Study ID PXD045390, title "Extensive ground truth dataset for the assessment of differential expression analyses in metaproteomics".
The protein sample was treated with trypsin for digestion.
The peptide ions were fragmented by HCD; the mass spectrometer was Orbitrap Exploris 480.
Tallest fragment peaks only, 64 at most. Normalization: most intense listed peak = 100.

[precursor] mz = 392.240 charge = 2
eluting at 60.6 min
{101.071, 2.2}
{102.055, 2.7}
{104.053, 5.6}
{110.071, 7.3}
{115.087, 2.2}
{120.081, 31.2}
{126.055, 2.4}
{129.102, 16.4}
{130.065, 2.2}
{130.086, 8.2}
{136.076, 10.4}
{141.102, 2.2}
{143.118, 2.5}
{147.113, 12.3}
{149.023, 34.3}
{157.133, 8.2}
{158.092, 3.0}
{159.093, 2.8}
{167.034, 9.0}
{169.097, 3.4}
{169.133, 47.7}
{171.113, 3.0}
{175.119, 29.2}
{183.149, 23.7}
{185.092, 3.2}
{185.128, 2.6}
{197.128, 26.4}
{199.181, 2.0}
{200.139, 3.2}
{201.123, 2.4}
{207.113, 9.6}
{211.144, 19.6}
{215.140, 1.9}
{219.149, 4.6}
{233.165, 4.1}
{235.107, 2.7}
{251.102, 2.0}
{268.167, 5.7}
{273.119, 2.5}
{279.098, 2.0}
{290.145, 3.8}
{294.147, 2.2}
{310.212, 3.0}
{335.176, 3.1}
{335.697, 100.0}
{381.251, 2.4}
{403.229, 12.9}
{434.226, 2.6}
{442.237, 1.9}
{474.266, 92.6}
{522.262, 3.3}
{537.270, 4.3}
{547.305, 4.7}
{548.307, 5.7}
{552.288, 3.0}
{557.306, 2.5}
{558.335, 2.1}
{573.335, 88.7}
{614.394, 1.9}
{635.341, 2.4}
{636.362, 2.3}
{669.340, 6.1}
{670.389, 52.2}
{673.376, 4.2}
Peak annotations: 175.119 y1, 290.145 y2, 403.229 y3, 474.266 y4, 573.335 y5, 670.389 y6, 335.697 y6++, 211.144 b2, 310.212 b3, 381.251 b4, 158.092 y1-NH3, 273.119 y2-NH3, 183.149 a2, 143.118 internal-VA-CO, 157.133 internal-AL-CO, 169.133 internal-PV-CO, 171.113 internal-VA, 185.128 internal-AL, 197.128 internal-PV, 268.167 internal-PVA
Sequences that fit:
- LPVALDR (0.99)
Modifications: none | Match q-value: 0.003 | Observed mass: 782.465 Da | Stretches of unproven order: none